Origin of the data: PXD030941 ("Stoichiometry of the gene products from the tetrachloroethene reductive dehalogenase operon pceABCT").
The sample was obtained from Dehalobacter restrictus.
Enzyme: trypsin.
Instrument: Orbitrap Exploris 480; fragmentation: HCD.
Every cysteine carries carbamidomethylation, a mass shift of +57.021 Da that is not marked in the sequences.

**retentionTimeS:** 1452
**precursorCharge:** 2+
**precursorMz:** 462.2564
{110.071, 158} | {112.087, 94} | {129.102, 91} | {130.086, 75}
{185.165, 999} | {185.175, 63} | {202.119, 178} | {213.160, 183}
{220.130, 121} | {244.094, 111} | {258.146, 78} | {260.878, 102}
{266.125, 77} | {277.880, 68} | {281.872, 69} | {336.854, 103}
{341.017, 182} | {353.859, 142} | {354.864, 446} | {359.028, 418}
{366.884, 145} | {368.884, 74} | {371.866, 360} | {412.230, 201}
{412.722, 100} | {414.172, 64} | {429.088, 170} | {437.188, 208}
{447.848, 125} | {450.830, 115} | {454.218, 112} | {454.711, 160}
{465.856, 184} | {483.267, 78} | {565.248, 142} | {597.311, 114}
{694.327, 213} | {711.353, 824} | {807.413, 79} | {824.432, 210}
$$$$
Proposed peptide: VINNAHQK
How sure: 99%
Modifications: none
Calculated monoisotopic mass: 922.4985 Da
Precursor mass error: -0.2 ppm
Backbone bonds with an ion: 5 of 7
Fragment matches: y3 +HQK = 412.23, y4 +A = 483.27, y5 +N = 597.31, y6 +N = 711.35, y7 +I = 824.43, y7++ = 412.72, b2 +VI = 213.16, y1-H2O = 129.10, y1-NH3 = 130.09, y2-NH3 = 258.15, y6-NH3 = 694.33, y7-NH3 = 807.41, a2 = 185.17, int(HQ) = 266.13, int(NNAH) = 437.19, Imm-H = 110.07